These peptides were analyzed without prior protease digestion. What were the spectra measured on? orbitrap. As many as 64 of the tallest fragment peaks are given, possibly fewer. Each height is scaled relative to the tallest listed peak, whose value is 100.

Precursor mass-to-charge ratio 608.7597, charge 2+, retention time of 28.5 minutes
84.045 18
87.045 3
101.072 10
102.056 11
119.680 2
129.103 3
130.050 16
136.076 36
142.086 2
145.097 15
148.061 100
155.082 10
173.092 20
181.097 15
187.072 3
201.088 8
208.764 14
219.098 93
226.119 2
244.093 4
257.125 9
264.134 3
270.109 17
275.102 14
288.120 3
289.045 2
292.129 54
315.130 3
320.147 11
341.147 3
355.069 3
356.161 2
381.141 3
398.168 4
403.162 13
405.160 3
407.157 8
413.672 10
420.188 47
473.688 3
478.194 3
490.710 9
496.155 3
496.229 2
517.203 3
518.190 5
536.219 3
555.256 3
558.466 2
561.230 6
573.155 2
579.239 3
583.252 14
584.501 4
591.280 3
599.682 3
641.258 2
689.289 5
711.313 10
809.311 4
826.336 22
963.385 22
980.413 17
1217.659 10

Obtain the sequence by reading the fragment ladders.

Neutral mass 1215.505 Da (precursor m/z 608.7597, 2+).

Here is the y series, read from the C-terminus and starting from water plus a proton (19.018):
y1 148.061: +129.043 = E
y2 219.098: +71.037 = A
y3 320.147: +101.049 = T
MH+ exceeds the last y ion by 896.37, corresponding to residues left unassigned

Beginning at a proton (1.007), read the b ions from the N-terminus:
b2 292.129: +291.122 = a gap that could be Q + Y
b3 420.188: +128.059 = Q
b4 583.252: +163.064 = Y
b5 711.313: +128.061 = Q
b6 826.336: +115.023 = D

Across the two ladders, b 826.336 to the complement of y 320.147: 71.04 = A

From these steps alone: {291.122}QYQDATAE.

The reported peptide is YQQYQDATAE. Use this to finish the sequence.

291.122: YQ, 291.122 by calculation
The peptide's calculated mass is 1215.504 Da.

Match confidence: firm, 99%
Matched peaks: 84.045 [Imm-E-H2O], 101.072 [Imm-Q], 102.056 [Imm-E], 130.050 [y1-H2O], 136.076 [Imm-Y], 145.097 [AT-CO internal], 148.061 [y1], 155.082 [AT-H2O internal], 173.092 [AT internal], 187.072 [DA internal], 201.088 [y2-H2O], 219.098 [y2], 244.093 [QD internal], 257.125 [QQ internal], 264.134 [a2], 270.109 [DAT-H2O internal], 275.102 [b2-NH3], 288.120 [DAT internal], 292.129 [b2], 315.130 [QDA internal], 320.147 [y3], 403.162 [b3-NH3], 407.157 [YQD internal], 420.188 [b3], 478.194 [YQDA internal], 555.256 [a4], 583.252 [b4], 711.313 [b5], 809.311 [b6-NH3], 826.336 [b6], 980.413 [b8-H2O]